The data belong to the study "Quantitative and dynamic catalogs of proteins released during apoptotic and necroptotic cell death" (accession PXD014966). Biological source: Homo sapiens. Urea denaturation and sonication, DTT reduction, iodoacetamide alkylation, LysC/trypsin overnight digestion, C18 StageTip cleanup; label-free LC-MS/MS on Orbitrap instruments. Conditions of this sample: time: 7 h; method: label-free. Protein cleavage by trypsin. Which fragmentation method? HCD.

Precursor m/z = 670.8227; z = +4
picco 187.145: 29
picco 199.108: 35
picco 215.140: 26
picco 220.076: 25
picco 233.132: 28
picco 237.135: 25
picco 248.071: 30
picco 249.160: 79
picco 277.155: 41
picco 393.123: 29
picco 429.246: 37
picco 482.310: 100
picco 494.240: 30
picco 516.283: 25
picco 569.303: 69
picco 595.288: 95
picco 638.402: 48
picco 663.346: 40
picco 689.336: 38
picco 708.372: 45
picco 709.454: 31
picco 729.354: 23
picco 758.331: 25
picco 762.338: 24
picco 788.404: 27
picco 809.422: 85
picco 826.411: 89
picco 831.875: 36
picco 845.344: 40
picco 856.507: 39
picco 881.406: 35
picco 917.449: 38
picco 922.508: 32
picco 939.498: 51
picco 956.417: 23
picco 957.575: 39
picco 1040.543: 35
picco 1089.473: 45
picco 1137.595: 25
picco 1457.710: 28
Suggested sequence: M[Oxidation]LM[Oxidation]GLDLLVFAHDHVGHGQSEGER
Probability correct: 60%
Close rivals: none
Fragment ions:
picco 187.145: 29 "n/a"
picco 199.108: 35 "n/a"
picco 215.140: 26 "n/a"
picco 220.076: 25 "n/a"
picco 233.132: 28 "a2"
picco 237.135: 25 "n/a"
picco 248.071: 30 "n/a"
picco 249.160: 79 "n/a"
picco 277.155: 41 "n/a"
picco 393.123: 29 "n/a"
picco 429.246: 37 "n/a"
picco 482.310: 100 "n/a"
picco 494.240: 30 "n/a"
picco 516.283: 25 "n/a"
picco 569.303: 69 "n/a"
picco 595.288: 95 "n/a"
picco 638.402: 48 "n/a"
picco 663.346: 40 "n/a"
picco 689.336: 38 "n/a"
picco 708.372: 45 "n/a"
picco 709.454: 31 "n/a"
picco 729.354: 23 "n/a"
picco 758.331: 25 "y14^2"
picco 762.338: 24 "y7"
picco 788.404: 27 "n/a"
picco 809.422: 85 "n/a"
picco 826.411: 89 "n/a"
picco 831.875: 36 "y15^2"
picco 845.344: 40 "n/a"
picco 856.507: 39 "n/a"
picco 881.406: 35 "y16^2"
picco 917.449: 38 "n/a"
picco 922.508: 32 "n/a"
picco 939.498: 51 "n/a"
picco 956.417: 23 "y9"
picco 957.575: 39 "n/a"
picco 1040.543: 35 "n/a"
picco 1089.473: 45 "n/a"
picco 1137.595: 25 "n/a"
picco 1457.710: 28 "n/a"
Further peaks fit a co-eluting peptide: GFPTIYFSPANK (2+), giving y4 429.25, b5 516.28, y6 663.35, b7 826.41, y8 939.50, y9 1040.54, y10 1137.60